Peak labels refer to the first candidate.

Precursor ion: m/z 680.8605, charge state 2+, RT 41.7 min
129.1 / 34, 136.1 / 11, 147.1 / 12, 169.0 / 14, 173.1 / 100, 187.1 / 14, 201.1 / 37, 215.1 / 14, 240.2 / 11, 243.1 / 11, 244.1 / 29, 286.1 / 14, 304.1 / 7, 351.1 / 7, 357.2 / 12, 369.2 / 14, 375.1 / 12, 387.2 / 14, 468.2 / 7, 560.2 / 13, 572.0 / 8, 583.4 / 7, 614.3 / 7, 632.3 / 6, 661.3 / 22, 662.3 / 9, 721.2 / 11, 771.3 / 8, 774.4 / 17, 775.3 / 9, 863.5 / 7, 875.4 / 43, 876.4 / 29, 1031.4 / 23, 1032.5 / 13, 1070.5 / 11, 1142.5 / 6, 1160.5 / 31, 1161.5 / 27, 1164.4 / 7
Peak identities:
  173.1 a2
  875.4 y8
  201.1 b2
  129.1 y1-18
  1160.5 y11
  244.1 y2
  876.4 y8 13C
  1161.5 y11 13C
  1031.4 y10
  661.3 y6
  774.4 y7
  387.2 b4
  369.2 b4-18
  1032.5 y10 13C
  560.2 y5
  375.1 y3
  357.2 y3-18
  147.1 y1
  775.3 y7 13C
  662.3 y6 13C
  572.0 y11-18^2+
  468.2 b5-18
  1142.5 y11-18
ID: TVEGVTLTGQMPK
Match confidence: 99%
Also possible: none
Formula: C58H101N15O20S
Theoretical neutral mass: 1359.7068 Da
Matched intensity: 76%
Bond coverage: 10 of 12
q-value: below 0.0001
Neutral mass: 1359.706 Da
Order taken from the database: T1-V2, G9-Q10

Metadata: Taxonomy: Xenopus laevis. Conditions of this sample: material: egg extract; extract: biotinylated H3.3 N-terminal tail peptide pull-down, streptavidin beads. The enzyme used for digestion was trypsin. MS/MS on Orbitrap Fusion, fragmentation by HCD. Fragment masses are of low resolution, good to about 0.5 m/z.